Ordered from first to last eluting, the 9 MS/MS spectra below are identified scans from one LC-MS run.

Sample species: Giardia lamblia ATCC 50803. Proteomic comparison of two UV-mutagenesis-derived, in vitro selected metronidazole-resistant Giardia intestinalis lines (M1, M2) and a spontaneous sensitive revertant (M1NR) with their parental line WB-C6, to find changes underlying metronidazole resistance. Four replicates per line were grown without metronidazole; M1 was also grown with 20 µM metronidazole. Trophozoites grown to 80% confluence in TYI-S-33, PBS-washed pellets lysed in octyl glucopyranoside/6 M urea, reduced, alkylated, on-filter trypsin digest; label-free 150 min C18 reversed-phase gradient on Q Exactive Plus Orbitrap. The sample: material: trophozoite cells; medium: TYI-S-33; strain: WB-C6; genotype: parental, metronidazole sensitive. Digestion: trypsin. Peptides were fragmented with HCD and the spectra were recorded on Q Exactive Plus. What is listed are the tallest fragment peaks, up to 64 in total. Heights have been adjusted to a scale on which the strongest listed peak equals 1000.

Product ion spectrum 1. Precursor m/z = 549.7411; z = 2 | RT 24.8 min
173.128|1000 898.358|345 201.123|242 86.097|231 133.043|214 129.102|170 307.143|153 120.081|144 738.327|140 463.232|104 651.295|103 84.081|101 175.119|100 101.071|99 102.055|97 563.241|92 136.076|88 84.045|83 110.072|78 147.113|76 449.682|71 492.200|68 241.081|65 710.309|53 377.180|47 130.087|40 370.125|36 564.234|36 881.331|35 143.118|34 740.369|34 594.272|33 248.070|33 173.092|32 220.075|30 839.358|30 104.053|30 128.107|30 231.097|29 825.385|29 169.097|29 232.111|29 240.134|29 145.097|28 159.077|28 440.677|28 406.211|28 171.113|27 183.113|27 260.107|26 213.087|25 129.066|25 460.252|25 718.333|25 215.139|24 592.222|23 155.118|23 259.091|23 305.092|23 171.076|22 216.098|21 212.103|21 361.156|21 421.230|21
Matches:
1) TVC[+57.0215]SGMGVC[+57.0215]K [99%]
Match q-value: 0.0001
Protein match: High cysteine membrane protein Group 2 (GL50803_0024880, A8B2I7)
Residues the ladder does not order: T1-V2
Matched peaks: 147.11 -> y1 | 307.14 -> y2 | 406.21 -> y3 | 463.23 -> y4 | 594.27 -> y5 | 651.30 -> y6 | 738.33 -> y7 | 898.36 -> y8 | 449.68 -> y8 2+ | 201.12 -> b2 | 361.16 -> b3 | 129.10 -> y1-H2O | 130.09 -> y1-NH3 | 881.33 -> y8-NH3 | 440.68 -> y8-H2O 2+ | 183.11 -> b2-H2O | 173.13 -> a2 | 220.08 -> internal C[+57.0215]S-CO | 232.11 -> internal VC[+57.0215]-CO | 248.07 -> internal C[+57.0215]S | 260.11 -> internal VC[+57.0215] | 305.09 -> internal C[+57.0215]SG | 84.08 -> immonium K-NH3 | 104.05 -> immonium M | 133.04 -> immonium C(cam)

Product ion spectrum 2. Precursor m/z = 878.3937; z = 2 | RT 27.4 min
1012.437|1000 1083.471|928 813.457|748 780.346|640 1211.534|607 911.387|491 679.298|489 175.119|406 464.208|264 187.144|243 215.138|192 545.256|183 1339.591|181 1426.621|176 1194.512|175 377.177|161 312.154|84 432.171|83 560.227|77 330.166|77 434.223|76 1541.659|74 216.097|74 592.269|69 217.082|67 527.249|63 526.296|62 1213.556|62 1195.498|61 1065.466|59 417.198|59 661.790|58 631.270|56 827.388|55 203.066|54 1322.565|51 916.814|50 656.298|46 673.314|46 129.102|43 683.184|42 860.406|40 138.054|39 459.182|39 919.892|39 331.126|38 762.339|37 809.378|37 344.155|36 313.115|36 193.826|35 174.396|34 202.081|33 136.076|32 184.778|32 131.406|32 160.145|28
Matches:
1) ITDSQQATMTSQSSDR [99%]
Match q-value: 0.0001
Protein match: Coiled-coil protein (GL50803_0016332, A8BXG3)
Residues the ladder does not order: I1-T2, S14-D15
Matched peaks: 175.12 -> y1 | 377.18 -> y3 | 464.21 -> y4 | 592.27 -> y5 | 679.30 -> y6 | 780.35 -> y7 | 911.39 -> y8 | 1012.44 -> y9 | 1083.47 -> y10 | 1211.53 -> y11 | 1339.59 -> y12 | 1426.62 -> y13 | 1541.66 -> y14 | 215.14 -> b2 | 330.17 -> b3 | 417.20 -> b4 | 545.26 -> b5 | 673.31 -> b6 | 762.34 -> y7-H2O | 1065.47 -> y10-H2O | 1194.51 -> y11-NH3 | 1322.57 -> y12-NH3 | 661.79 -> y12-NH3 2+ | 312.15 -> b3-H2O | 527.25 -> b5-H2O | 827.39 -> b8-H2O | 187.14 -> a2 | 203.07 -> internal DS | 216.10 -> internal SQ | 217.08 -> internal TD | 313.12 -> internal DSQ-H2O | 331.13 -> internal DSQ | 344.16 -> internal SQQ | 432.17 -> internal TDSQ | 459.18 -> internal DSQQ

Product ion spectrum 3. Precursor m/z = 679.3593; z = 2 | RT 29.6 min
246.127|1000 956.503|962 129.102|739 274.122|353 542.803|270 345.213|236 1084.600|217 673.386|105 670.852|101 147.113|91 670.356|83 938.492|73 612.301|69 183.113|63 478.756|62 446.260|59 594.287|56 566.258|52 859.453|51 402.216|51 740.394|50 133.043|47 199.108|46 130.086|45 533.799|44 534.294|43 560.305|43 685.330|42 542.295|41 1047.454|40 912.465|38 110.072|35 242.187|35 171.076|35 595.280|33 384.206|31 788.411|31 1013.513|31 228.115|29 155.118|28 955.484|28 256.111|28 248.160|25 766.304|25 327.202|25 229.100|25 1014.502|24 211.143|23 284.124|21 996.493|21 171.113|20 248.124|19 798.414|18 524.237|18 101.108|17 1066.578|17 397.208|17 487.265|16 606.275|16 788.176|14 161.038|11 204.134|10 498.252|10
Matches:
1) C[+57.0215]IKPADINTPTK [99%]
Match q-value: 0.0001
Protein match: VSP with INR (GL50803_0014586, A0A644F893)
Residues the ladder does not order: C1-I2
Matched peaks: 147.11 -> y1 | 248.16 -> y2 | 345.21 -> y3 | 446.26 -> y4 | 560.31 -> y5 | 673.39 -> y6 | 788.41 -> y7 | 859.45 -> y8 | 956.50 -> y9 | 478.76 -> y9 2+ | 1084.60 -> y10 | 542.80 -> y10 2+ | 274.12 -> b2 | 402.22 -> b3 | 685.33 -> b6 | 798.41 -> b7 | 912.47 -> b8 | 1013.51 -> b9 | 129.10 -> y1-H2O | 130.09 -> y1-NH3 | 327.20 -> y3-H2O | 542.30 -> y5-H2O | 938.49 -> y9-H2O | 1066.58 -> y10-H2O | 533.80 -> y10-H2O 2+ | 534.29 -> y10-NH3 2+ | 256.11 -> b2-H2O | 384.21 -> b3-H2O | 498.25 -> b9-H2O 2+ | 133.04 -> a1 | 246.13 -> a2 | 670.36 -> parent-H2O 2+ | 670.85 -> parent-NH3 2+ | 171.11 -> internal TP-CO | 199.11 -> internal TP | 242.19 -> internal IK | 284.12 -> internal PAD | 397.21 -> internal PADI | 612.30 -> internal PADINT | 101.11 -> immonium K

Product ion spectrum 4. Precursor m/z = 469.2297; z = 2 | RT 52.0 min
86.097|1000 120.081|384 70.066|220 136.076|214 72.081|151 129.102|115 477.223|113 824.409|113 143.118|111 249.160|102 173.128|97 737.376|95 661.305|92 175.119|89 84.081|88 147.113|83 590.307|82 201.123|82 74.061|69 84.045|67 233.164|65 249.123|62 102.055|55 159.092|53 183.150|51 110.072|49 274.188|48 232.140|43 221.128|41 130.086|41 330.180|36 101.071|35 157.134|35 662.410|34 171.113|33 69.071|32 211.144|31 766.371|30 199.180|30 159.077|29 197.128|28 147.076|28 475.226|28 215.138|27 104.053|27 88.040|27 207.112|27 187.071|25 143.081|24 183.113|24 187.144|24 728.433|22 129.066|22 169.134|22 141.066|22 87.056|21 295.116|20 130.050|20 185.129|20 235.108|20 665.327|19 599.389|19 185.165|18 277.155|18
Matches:
1) YLWQDGR [90%]
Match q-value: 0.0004
Protein match: Mob1-like protein (GL50803_0011044, A8B2T9)
Residues the ladder does not order: Y1-L2, Q4-D5
Matched peaks: 175.12 -> y1 | 232.14 -> y2 | 475.23 -> y4 | 661.31 -> y5 | 277.16 -> b2 | 249.16 -> a2 | 84.05 -> immonium Q-NH3 | 86.10 -> immonium L/I | 88.04 -> immonium D | 101.07 -> immonium Q | 136.08 -> immonium Y | 159.09 -> immonium W

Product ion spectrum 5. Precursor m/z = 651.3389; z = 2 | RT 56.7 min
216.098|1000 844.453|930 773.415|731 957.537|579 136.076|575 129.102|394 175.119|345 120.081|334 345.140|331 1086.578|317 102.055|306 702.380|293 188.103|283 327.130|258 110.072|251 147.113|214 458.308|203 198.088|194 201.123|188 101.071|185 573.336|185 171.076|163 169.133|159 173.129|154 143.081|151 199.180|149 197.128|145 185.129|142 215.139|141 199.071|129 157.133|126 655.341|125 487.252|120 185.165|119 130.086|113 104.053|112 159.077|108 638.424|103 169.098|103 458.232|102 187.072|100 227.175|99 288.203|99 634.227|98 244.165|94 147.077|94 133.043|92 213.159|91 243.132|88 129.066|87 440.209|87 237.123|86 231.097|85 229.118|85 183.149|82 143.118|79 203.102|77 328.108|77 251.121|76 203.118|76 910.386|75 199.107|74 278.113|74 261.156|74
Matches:
1) NTELAAEDAVLR [99%]
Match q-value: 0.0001
Protein match: Spindle pole protein (GL50803_0021444, A8BED1)
Residues the ladder does not order: N1-T2, A9-V10
Matched peaks: 175.12 -> y1 | 288.20 -> y2 | 458.31 -> y4 | 573.34 -> y5 | 702.38 -> y6 | 773.42 -> y7 | 844.45 -> y8 | 957.54 -> y9 | 1086.58 -> y10 | 216.10 -> b2 | 345.14 -> b3 | 198.09 -> b2-H2O | 199.07 -> b2-NH3 | 327.13 -> b3-H2O | 188.10 -> a2 | 143.08 -> internal AA | 157.13 -> internal LA-CO | 159.08 -> internal DA-CO | 185.13 -> internal LA | 185.17 -> internal VL-CO | 187.07 -> internal DA | 203.10 -> internal TE-CO | 213.16 -> internal VL | 215.14 -> internal EL-CO | 231.10 -> internal TE | 243.13 -> internal EL | 102.06 -> immonium E

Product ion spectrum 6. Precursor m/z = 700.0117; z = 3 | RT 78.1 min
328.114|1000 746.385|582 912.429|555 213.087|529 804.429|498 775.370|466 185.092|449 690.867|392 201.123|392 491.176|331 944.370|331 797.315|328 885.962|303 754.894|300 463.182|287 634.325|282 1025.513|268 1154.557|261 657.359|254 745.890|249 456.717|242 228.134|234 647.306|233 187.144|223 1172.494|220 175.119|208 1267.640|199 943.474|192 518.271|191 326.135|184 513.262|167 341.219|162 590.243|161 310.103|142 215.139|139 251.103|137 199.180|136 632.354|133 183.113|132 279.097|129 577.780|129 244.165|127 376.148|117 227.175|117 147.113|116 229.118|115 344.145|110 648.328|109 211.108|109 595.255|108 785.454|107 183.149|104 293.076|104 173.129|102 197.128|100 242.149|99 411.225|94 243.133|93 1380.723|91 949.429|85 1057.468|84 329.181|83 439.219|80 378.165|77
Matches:
1) DPDYVQLLELHQESQQR [99%]
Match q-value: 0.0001
Protein match: Acid phosphatase (GL50803_007556, E2RTX6)
Residues the ladder does not order: D1-P2, S14-Q16
Matched peaks: 175.12 -> y1 | 518.27 -> y4 | 647.31 -> y5 | 775.37 -> y6 | 912.43 -> y7 | 456.72 -> y7 2+ | 1025.51 -> y8 | 513.26 -> y8 2+ | 1154.56 -> y9 | 577.78 -> y9 2+ | 1267.64 -> y10 | 634.33 -> y10 2+ | 1380.72 -> y11 | 690.87 -> y11 2+ | 754.89 -> y12 2+ | 804.43 -> y13 2+ | 885.96 -> y14 2+ | 943.47 -> y15 2+ | 213.09 -> b2 | 328.11 -> b3 | 491.18 -> b4 | 590.24 -> b5 | 745.89 -> y12-H2O 2+ | 746.39 -> y12-NH3 2+ | 310.10 -> b3-H2O | 185.09 -> a2 | 463.18 -> a4 | 199.18 -> internal LL-CO | 215.14 -> internal LE-CO | 227.18 -> internal LL | 228.13 -> internal VQ | 242.15 -> internal QL | 243.13 -> internal LE | 251.10 -> internal DY-CO | 279.10 -> internal DY | 341.22 -> internal VQL | 376.15 -> internal PDY | 378.17 -> internal DYV

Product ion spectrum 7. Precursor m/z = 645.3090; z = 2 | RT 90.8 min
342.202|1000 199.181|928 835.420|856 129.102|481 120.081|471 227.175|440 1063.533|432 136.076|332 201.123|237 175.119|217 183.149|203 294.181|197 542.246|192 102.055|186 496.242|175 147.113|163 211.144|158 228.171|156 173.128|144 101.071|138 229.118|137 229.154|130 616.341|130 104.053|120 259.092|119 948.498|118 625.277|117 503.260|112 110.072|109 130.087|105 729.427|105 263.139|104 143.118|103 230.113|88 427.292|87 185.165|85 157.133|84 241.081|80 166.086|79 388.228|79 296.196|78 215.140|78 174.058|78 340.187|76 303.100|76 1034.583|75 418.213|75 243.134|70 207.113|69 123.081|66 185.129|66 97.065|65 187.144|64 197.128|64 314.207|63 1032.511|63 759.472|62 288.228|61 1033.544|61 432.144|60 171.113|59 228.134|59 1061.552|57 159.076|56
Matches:
1) [+42.0106]-MEEELLDVNR [90%]
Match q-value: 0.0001
Protein match: Uncharacterized protein (GL50803_0033281, A8BLT2)
Residues the ladder does not order: V8-N9
Matched peaks: 175.12 -> y1 | 388.23 -> y3 | 503.26 -> y4 | 616.34 -> y5 | 729.43 -> y6 | 174.06 -> b1 | 303.10 -> b2 | 432.14 -> b3 | 102.06 -> immonium E | 104.05 -> immonium M

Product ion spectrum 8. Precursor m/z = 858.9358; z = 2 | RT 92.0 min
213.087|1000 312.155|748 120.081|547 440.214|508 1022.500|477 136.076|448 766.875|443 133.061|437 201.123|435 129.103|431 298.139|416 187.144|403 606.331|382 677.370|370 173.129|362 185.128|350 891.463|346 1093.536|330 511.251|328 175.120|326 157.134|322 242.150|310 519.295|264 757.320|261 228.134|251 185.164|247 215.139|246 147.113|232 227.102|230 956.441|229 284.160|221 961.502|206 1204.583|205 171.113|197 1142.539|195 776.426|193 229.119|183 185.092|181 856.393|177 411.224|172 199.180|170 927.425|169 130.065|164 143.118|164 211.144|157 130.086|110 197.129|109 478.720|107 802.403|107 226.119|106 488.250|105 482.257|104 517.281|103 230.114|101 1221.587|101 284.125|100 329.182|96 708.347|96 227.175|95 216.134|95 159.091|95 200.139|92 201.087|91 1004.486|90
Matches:
1) LAPDVQAMDVASKMGLA [99%]
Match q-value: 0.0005
Protein match: Ribosomal protein L23A (GL50803_007870, A8BMP6)
Residues the ladder does not order: P3-V5, K13-A17
Matched peaks: 519.30 -> y5 | 606.33 -> y6 | 677.37 -> y7 | 776.43 -> y8 | 891.46 -> y9 | 1022.50 -> y10 | 1093.54 -> y11 | 1221.59 -> y12 | 766.88 -> y15 2+ | 802.40 -> y16 2+ | 185.13 -> b2 | 242.15 -> y3-H2O | 1004.49 -> y10-H2O | 1204.58 -> y12-NH3 | 157.13 -> a2 | 284.13 -> internal APD | 312.16 -> internal PDV | 440.21 -> internal PDVQ | 511.25 -> internal PDVQA

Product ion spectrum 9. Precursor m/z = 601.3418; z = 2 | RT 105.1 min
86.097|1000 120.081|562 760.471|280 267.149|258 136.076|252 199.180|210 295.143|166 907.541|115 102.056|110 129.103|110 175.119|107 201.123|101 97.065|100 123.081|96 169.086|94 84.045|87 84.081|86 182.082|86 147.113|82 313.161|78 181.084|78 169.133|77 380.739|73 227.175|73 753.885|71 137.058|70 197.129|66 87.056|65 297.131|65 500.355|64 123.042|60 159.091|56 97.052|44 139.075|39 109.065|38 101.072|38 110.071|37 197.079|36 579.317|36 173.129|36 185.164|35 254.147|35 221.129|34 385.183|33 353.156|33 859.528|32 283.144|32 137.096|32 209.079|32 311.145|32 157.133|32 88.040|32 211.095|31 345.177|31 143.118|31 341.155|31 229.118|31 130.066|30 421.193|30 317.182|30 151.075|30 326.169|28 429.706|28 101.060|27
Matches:
1) FFFPYIIVR [95%]
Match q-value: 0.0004
Protein match: Transporter, MFS superfamily protein (GL50803_0040224, A0A644F391)
Residues the ladder does not order: P4-Y5, I6-V8
Matched peaks: 175.12 -> y1 | 500.36 -> y4 | 760.47 -> y6 | 380.74 -> y6 2+ | 907.54 -> y7 | 295.14 -> b2 | 267.15 -> a2 | 199.18 -> internal II-CO | 227.18 -> internal II | 86.10 -> immonium L/I | 120.08 -> immonium F | 136.08 -> immonium Y